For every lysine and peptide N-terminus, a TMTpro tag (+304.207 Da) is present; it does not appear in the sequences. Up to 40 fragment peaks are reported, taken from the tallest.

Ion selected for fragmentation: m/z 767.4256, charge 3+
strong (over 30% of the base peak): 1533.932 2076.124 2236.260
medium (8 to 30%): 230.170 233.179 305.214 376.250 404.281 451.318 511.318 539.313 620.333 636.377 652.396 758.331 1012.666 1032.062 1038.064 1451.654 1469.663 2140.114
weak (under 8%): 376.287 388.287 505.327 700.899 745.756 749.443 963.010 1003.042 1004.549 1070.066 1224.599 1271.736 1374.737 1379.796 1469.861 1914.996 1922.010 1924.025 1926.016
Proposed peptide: AYLM[Oxidation]TEGSDEKK - 0.99
Mods: oxidation on M4
Chemical formula: C82[13C]21H169N17[15N]6O32S
Cleavages seen: 7 of 11
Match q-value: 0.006
Source protein: Mitofusin-1 (Mfn1, Q811U4)
Residues: 123-134
Order not fixed by the main ion series: M4-T5, G7-D9, E10-K11
Annotated peaks:
cleaved tag	305.214
b1	376.250
y1	451.318
a2	511.318
b2	539.313
y6^2	636.377
b3	652.396
y7^2	700.899
y11^2	963.010
y3	1012.666
b9-CH4SO	1224.599
y6	1271.736

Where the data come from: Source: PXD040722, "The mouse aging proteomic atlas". The origin of the sample is Mus musculus. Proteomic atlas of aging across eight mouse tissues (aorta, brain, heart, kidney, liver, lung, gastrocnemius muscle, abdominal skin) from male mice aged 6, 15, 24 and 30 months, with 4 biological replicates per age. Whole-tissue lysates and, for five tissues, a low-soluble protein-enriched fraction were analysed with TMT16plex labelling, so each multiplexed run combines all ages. Experimental condition: strain: C57BL/6J; genotype: wild type; mixed in run: ages 6, 15, 24 and 30 months. The peptides result from digestion with trypsin. Source instrument: Orbitrap Fusion Lumos.